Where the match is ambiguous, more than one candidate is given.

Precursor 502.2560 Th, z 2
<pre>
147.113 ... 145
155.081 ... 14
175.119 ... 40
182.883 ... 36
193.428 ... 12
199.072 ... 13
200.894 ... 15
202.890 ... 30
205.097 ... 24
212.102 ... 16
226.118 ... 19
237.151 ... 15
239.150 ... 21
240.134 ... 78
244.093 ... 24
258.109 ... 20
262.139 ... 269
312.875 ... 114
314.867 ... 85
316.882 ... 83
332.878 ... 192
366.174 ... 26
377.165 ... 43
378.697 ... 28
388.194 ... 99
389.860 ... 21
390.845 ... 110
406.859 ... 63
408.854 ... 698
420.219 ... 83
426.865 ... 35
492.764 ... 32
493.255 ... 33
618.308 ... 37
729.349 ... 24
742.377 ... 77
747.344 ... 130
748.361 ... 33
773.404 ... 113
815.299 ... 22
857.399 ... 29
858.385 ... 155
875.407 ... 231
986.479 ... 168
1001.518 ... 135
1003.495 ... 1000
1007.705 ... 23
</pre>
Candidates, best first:
1) KQELQDDK [99%]
PTMs: none | Error: -0.7 ppm | Intensity explained: 27% | Species: Homo sapiens | Observed mass: 1002.497 Da | Residues whose order the peaks leave open: L4-Q5
Ion assignments:
<pre>
147.113 ... 145 y1
155.081 ... 14 ?
175.119 ... 40 ?
182.883 ... 36 ?
193.428 ... 12 ?
199.072 ... 13 ?
200.894 ... 15 ?
202.890 ... 30 ?
205.097 ... 24 ?
212.102 ... 16 ?
226.118 ... 19 ?
237.151 ... 15 ?
239.150 ... 21 b2-H2O
240.134 ... 78 b2-NH3
244.093 ... 24 ?
258.109 ... 20 ?
262.139 ... 269 y2
312.875 ... 114 ?
314.867 ... 85 ?
316.882 ... 83 ?
332.878 ... 192 ?
366.174 ... 26 ?
377.165 ... 43 y3
378.697 ... 28 ?
388.194 ... 99 ?
389.860 ... 21 ?
390.845 ... 110 ?
406.859 ... 63 ?
408.854 ... 698 ?
420.219 ... 83 ?
426.865 ... 35 ?
492.764 ... 32 ?
493.255 ... 33 parent-H2O²⁺
618.308 ... 37 y5
729.349 ... 24 y6-H2O
742.377 ... 77 b6
747.344 ... 130 y6
748.361 ... 33 ?
773.404 ... 113 ?
815.299 ... 22 ?
857.399 ... 29 b7
858.385 ... 155 y7-NH3
875.407 ... 231 y7
986.479 ... 168 ?
1001.518 ... 135 ?
1003.495 ... 1000 ?
1007.705 ... 23 ?
</pre>

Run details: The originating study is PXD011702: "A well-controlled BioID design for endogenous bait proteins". Species of origin: Homo sapiens. The study develops a BioID proximity-labelling design for endogenous p53 in which a T2A-BirA* module is knocked into the TP53 locus and a base editor converts T2A cleavage into a p53-BirA* fusion, giving isogenic control and bait populations. Endogenous-design samples are compared with forced overexpression of p53-BirA* and parental controls by label-free quantification after doxorubicin treatment, in biological triplicate. The proteins were cleaved with trypsin. Recorded on Q Exactive. Multiply charged fragments may be listed at their singly charged m/z, since the data were charge-deconvoluted.